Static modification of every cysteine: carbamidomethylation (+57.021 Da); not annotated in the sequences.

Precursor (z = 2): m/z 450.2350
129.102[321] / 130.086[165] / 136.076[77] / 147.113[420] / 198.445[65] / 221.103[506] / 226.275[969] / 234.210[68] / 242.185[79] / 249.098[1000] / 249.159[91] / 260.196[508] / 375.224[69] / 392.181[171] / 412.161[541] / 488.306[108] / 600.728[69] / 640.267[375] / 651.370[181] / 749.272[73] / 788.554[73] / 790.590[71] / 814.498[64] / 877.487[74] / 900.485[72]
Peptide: (pyro)-QHDYLLK
Reliability: very likely
Also possible: (pyro)-QHYDLLK - long shot
Mods: cyclisation to pyroglutamate on the N-terminus | Calculated mass: 898.4549 Da | Error: +0.6 ppm | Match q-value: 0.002 | Species: Chlamydomonas reinhardtii | Observed mass: 898.455 Da | Residues whose order the peaks leave open: Q1-H2, D3-L5
Explained peaks, assuming the first: [(129.10, "y1-H2O"), (130.09, "y1-NH3"), (136.08, "imm(Y)"), (147.11, "y1"), (221.10, "a2"), (242.19, "y2-H2O"), (249.10, "b2"), (260.20, "y2"), (392.18, "int(DYL)"), (640.27, "b5"), (651.37, "y5")]

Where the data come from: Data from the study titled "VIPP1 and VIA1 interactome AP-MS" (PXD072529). Species in the dataset: Synechocystis sp. PCC 6803 and Chlamydomonas reinhardtii. The sample: extract: co-immunoprecipitation eluate, in-gel trypsin digest. Proteolytic enzyme: trypsin. Dissociation method: HCD.